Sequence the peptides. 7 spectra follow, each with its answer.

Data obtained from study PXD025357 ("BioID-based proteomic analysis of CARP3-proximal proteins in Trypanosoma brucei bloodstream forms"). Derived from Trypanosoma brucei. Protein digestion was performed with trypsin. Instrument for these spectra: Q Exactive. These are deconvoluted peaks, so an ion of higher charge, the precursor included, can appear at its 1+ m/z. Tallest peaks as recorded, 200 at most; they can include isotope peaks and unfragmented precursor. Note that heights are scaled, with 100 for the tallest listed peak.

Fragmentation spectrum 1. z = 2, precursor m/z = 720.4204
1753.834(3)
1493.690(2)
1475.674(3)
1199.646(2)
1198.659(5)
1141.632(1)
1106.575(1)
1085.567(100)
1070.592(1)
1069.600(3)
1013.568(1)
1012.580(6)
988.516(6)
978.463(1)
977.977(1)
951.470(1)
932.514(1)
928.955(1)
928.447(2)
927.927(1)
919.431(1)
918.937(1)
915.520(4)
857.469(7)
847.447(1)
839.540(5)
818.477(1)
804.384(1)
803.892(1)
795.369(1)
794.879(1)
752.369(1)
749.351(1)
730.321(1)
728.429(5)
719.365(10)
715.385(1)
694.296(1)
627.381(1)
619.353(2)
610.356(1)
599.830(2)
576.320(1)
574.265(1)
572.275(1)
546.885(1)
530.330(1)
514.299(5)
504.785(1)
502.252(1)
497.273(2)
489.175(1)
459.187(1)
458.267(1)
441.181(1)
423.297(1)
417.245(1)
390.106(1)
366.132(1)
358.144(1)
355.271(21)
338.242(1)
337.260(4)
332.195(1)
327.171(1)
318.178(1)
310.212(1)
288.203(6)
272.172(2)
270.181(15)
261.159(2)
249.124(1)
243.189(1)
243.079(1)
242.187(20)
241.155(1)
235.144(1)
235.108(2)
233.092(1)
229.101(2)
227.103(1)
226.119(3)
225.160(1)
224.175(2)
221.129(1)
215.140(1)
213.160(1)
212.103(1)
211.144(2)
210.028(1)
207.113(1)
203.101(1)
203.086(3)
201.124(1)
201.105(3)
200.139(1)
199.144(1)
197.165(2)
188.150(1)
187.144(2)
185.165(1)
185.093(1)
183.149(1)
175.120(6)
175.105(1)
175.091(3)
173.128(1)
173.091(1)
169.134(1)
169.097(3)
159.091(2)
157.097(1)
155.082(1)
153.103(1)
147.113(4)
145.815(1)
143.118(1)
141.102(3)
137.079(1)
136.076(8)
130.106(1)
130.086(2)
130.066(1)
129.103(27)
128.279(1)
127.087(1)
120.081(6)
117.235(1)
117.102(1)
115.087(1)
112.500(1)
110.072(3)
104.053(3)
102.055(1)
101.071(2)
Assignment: LKIPMETLPEIR 99%
Calculated monoisotopic mass: 1438.8218 Da
Backbone bonds with an ion: 10 of 11
Protein's organism: Trypanosoma brucei
Identified fragments: Imm-E = 102.055; Imm-M = 104.053; y1 = 175.120; int IP-CO = 183.149; int TL-CO = 187.144; int TL-CO isotope = 188.150; int PM-CO = 201.105; int IP = 211.144; int TL = 215.140; b2-H2O = 224.175; b2-NH3 = 225.160; int PE = 227.103; int PM = 229.101; b2 = 242.187; b2 isotope = 243.189; y2 = 288.203; b3-H2O = 337.260; b3-NH3 = 338.242; b3 = 355.271; int PME = 358.144; y3 = 417.245; y4-NH3 = 497.273; y4 = 514.299; int PMETL = 572.275; y10²⁺ = 599.830; y5-NH3 = 610.356; y5 = 627.381; y6 = 728.429; y7 = 857.469; y8 = 988.516; y9 = 1085.567; y10 = 1198.659

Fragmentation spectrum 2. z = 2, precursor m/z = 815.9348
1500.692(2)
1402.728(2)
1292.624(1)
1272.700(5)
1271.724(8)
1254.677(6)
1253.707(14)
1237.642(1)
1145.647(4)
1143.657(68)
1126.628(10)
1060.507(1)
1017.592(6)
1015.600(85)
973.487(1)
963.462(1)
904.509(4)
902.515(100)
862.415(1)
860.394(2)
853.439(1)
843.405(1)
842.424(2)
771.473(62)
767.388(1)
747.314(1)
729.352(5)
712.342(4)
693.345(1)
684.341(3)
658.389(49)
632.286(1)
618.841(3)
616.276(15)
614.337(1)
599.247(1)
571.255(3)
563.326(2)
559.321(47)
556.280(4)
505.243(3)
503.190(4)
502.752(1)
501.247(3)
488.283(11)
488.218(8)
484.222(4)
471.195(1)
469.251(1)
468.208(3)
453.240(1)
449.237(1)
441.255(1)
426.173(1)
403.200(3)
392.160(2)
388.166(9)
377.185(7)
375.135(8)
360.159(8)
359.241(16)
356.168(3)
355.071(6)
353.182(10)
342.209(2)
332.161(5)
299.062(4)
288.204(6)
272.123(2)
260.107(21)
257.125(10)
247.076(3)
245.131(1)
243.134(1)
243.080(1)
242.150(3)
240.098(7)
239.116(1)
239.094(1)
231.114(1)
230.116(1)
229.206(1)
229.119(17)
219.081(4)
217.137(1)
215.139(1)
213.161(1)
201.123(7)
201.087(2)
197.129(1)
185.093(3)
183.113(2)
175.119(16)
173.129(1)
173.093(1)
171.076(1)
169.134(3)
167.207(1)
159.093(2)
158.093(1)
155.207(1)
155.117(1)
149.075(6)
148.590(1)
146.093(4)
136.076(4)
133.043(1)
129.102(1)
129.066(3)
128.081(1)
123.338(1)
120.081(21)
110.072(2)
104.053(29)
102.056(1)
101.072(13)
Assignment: LDMQQLMLVAEALR 99%
Calculated monoisotopic mass: 1629.8582 Da
Backbone bonds with an ion: 12 of 13
Protein's organism: Trypanosoma brucei
Identified fragments: Imm-Q = 101.072; Imm-E = 102.056; Imm-M = 104.053; y1-NH3 = 158.093; int AE-CO = 173.093; y1 = 175.119; int AE = 201.087; a2 = 201.123; int LV = 213.161; int LM-CO = 217.137; int DM-CO = 219.081; b2 = 229.119; int QL = 242.150; int LM = 245.131; int DM = 247.076; int QQ = 257.125; int MQ = 260.107; int AEA = 272.123; y2 = 288.204; a3 = 332.161; y3 = 359.241; b3 = 360.159; int DMQ = 375.135; int MQQ = 388.166; b4-NH3 = 471.195; b4 = 488.218; y4 = 488.283; int MQQL = 501.247; int DMQQ = 503.190; y5 = 559.321; y10-H2O²⁺ = 563.326; b5-NH3 = 599.247; b5 = 616.276; y6 = 658.389; y7 = 771.473; b7 = 860.394; y8 = 902.515; b8 = 973.487; y9 = 1015.600; y10-NH3 = 1126.628; y10 = 1143.657; y11-H2O = 1253.707; y11 = 1271.724

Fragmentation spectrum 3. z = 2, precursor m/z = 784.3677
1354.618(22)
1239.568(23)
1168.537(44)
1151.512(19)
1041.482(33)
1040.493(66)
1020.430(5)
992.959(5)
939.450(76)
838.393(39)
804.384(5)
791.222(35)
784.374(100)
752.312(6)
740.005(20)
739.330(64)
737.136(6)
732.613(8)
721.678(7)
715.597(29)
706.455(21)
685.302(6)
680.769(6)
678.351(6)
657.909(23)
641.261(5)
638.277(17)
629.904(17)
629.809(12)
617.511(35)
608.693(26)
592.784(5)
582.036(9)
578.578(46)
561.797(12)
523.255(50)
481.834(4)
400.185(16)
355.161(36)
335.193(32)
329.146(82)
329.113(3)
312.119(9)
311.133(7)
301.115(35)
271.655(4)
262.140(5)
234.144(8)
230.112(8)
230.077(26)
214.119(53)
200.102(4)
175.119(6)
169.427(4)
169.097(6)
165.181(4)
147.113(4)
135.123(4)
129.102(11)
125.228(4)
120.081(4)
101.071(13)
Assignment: VNDAQTTVTDGMTSK 99%
Calculated monoisotopic mass: 1566.7196 Da
Backbone bonds with an ion: 12 of 14
Protein's organism: Trypanosoma brucei
Identified fragments: Imm-Q = 101.071; y1-H2O = 129.102; y1 = 147.113; int AQ = 200.102; b2 = 214.119; int ND = 230.077; int QT = 230.112; y2 = 234.144; int NDA = 301.115; b3-H2O = 311.133; b3-NH3 = 312.119; b3 = 329.146; y3 = 335.193; b4 = 400.185; y5 = 523.255; y6 = 638.277; y7 = 739.330; y8 = 838.393; y9 = 939.450; y10 = 1040.493; y11-NH3 = 1151.512; y11 = 1168.537; y12 = 1239.568; y13 = 1354.618

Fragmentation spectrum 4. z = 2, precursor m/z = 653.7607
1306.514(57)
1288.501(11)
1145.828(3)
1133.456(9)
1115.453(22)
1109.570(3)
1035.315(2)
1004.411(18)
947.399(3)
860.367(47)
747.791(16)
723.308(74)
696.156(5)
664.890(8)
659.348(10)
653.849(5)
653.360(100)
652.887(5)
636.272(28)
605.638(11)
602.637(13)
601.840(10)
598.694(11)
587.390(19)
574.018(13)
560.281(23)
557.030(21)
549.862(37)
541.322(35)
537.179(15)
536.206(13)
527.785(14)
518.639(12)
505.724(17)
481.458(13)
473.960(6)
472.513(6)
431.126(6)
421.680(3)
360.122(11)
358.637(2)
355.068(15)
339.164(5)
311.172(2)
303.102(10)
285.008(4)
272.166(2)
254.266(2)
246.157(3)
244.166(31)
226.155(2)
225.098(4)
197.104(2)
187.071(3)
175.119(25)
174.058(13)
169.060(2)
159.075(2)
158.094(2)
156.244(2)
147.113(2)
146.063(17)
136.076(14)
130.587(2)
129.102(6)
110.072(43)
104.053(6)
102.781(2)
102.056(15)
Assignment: (ac)-MEGSHSSNMER 99%
Calculated monoisotopic mass: 1305.5078 Da
Backbone bonds with an ion: 7 of 10
Protein's organism: Trypanosoma brucei
Identified fragments: Imm-E = 102.056; Imm-M = 104.053; Imm-H = 110.072; a1 = 146.063; y1-NH3 = 158.094; b1 = 174.058; y1 = 175.119; b2 = 303.102; b3 = 360.122; y7-H2O²⁺ = 421.680; y5 = 636.272; y6 = 723.308; y7 = 860.367; y8 = 947.399; y10-H2O = 1115.453; y10 = 1133.456; precursor = 1306.514

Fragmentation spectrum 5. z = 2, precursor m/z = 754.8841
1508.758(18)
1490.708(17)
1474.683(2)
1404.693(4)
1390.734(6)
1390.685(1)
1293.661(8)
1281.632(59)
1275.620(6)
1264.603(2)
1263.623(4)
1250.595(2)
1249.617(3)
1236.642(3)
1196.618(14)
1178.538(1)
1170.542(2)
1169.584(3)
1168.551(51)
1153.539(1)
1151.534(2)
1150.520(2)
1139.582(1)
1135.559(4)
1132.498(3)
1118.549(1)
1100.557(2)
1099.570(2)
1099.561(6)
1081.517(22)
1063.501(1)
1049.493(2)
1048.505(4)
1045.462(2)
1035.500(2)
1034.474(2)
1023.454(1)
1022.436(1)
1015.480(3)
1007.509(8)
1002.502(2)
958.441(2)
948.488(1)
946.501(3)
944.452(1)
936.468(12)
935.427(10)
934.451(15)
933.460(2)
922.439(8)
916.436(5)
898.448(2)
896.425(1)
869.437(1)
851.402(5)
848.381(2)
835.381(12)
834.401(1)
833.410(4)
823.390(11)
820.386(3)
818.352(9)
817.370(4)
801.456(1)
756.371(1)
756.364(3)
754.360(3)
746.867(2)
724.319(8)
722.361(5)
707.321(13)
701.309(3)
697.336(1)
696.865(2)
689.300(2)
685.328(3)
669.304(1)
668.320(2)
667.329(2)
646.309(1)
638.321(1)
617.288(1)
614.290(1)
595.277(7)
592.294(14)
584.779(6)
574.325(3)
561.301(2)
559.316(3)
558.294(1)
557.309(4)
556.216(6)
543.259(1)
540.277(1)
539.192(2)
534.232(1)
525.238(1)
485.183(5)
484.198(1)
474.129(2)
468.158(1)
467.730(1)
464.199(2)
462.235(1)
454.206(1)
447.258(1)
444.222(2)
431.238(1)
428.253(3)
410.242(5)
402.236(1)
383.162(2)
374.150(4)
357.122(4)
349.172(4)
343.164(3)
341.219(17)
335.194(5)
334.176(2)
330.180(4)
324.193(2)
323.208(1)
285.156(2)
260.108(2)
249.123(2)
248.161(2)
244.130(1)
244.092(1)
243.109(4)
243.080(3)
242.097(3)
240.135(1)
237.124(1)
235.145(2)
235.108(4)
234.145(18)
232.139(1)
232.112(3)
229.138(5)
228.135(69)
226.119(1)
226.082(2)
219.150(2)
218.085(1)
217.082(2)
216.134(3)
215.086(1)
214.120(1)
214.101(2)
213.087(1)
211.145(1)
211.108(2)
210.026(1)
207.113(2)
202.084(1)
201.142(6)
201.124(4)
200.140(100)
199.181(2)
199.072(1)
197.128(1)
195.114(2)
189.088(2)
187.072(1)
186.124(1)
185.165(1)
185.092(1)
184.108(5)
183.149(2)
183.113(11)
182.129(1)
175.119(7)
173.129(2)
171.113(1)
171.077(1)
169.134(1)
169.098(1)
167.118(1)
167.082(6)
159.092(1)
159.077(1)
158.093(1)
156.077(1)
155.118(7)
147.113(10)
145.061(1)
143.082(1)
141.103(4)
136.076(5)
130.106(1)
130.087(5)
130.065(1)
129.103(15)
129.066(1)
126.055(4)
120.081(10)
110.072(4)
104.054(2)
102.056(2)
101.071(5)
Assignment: NIISFVQDKDDSK 99%
Calculated monoisotopic mass: 1507.7518 Da
Backbone bonds with an ion: 11 of 12
Protein's organism: Trypanosoma brucei
Identified fragments: Imm-Q = 101.071; Imm-F = 120.081; y1-H2O = 129.103; y1-NH3 = 130.087; y1-H2O isotope = 130.106; y1 = 147.113; int IS-CO = 173.129; int IS-H2O = 183.113; a2 = 200.140; int IS = 201.124; a2 isotope = 201.142; int SF-CO = 207.113; b2-NH3 = 211.108; y2-H2O = 216.134; b2 = 228.135; b2 isotope = 229.138; y2 = 234.145; int SF = 235.108; int QD = 244.092; int DK = 244.130; b3-H2O = 323.208; b3-NH3 = 324.193; int SFV = 334.176; b3 = 341.219; int VQD = 343.164; y3 = 349.172; b4-H2O = 410.242; b4 = 428.253; int ISFV = 447.258; int SFVQ = 462.235; y4 = 464.199; y8²⁺ = 467.730; b5-H2O = 557.309; b5-NH3 = 558.294; y10²⁺ = 584.779; y5 = 592.294; b11²⁺ = 638.321; y6 = 707.321; y7-H2O = 817.370; y7-NH3 = 818.352; y7 = 835.381; y8-H2O = 916.436; y8 = 934.451; y9-H2O = 1063.501; y9 = 1081.517; y10-NH3 = 1151.534; y10 = 1168.551; y11-H2O = 1263.623; y11-NH3 = 1264.603; b11 = 1275.620; y11 = 1281.632; precursor = 1508.758

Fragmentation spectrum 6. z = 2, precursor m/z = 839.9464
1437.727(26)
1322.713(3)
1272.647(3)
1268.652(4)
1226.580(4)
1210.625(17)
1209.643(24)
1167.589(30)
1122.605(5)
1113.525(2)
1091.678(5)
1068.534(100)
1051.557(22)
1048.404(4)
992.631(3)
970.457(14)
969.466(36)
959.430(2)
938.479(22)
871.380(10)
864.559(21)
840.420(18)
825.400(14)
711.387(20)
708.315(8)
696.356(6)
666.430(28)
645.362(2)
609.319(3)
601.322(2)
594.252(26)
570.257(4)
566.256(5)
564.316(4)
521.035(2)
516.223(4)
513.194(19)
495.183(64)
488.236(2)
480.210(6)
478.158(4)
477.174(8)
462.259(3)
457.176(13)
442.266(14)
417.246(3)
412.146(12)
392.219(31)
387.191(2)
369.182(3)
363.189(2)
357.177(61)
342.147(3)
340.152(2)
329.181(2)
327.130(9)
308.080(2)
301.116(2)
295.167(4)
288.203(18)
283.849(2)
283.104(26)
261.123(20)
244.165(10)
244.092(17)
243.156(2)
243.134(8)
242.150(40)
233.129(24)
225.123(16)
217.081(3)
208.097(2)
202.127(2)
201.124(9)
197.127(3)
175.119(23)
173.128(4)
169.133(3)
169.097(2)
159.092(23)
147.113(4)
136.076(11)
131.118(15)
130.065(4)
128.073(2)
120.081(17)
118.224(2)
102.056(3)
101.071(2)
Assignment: LQDISALIESFVTDK 99%
Calculated monoisotopic mass: 1677.8825 Da
Backbone bonds with an ion: 12 of 14
Protein's organism: Trypanosoma brucei
Identified fragments: Imm-Q = 101.071; Imm-E = 102.056; Imm-F = 120.081; y1 = 147.113; b2-NH3 = 225.123; b2 = 242.150; b2 isotope = 243.156; a3 = 329.181; b3-NH3 = 340.152; b3 = 357.177; y3 = 363.189; int DISA = 387.191; y4 = 462.259; y5 = 609.319; y6 = 696.356; y7 = 825.400; y8 = 938.479; y9 = 1051.557; y10 = 1122.605; y11 = 1209.643; y12 = 1322.713; y13 = 1437.727

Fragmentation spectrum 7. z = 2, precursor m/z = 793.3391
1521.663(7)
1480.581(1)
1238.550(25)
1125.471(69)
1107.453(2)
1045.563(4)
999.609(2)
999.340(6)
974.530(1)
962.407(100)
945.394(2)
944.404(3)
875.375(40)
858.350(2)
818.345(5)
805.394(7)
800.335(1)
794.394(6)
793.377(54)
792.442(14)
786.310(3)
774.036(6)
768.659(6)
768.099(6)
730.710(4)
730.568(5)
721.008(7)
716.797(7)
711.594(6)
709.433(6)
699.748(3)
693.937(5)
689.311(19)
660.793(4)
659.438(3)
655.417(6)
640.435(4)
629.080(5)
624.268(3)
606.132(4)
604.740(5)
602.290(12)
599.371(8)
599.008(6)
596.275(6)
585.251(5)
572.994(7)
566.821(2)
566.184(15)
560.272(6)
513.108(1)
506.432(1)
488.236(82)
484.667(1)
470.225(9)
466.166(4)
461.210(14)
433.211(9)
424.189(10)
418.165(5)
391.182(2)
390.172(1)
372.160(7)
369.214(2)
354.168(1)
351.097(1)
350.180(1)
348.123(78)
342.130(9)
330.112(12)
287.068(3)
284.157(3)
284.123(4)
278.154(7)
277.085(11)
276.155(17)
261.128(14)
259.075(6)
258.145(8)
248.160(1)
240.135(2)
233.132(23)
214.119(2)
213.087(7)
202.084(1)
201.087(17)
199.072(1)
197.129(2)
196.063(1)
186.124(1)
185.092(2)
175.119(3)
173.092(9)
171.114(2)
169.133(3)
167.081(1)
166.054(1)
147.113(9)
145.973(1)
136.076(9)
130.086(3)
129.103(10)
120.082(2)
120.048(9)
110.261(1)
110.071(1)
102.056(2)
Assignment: AEM(ox)LYSGESNPDEK 99%
Calculated monoisotopic mass: 1584.6614 Da
Backbone bonds with an ion: 10 of 13
Protein's organism: Trypanosoma brucei
Identified fragments: Imm-E = 102.056; y1-H2O = 129.103; y1-NH3 = 130.086; Imm-Y = 136.076; y1 = 147.113; a2 = 173.092; int PD-CO = 185.092; b2 = 201.087; int SN = 202.084; int PD = 213.087; int M(ox)L-CO = 233.132; y2-H2O = 258.145; int EM(ox)-H2O = 259.075; int M(ox)L = 261.128; y2 = 276.155; int EM(ox) = 277.085; b3-CH4SO = 284.123; b3-H2O = 330.112; int PDE = 342.130; b3 = 348.123; int EM(ox)L-H2O = 372.160; int EM(ox)L = 390.172; y3 = 391.182; int M(ox)LY = 424.189; a4 = 433.211; b4 = 461.210; y4-H2O = 470.225; y4 = 488.236; b5-CH4SO = 560.272; y5-NH3 = 585.251; a5 = 596.275; b5 = 624.268; y6 = 689.311; y7-H2O = 800.335; y8-NH3 = 858.350; y8 = 875.375; y9-H2O = 944.404; y9 = 962.407; y10-H2O = 1107.453; y10 = 1125.471; y11 = 1238.550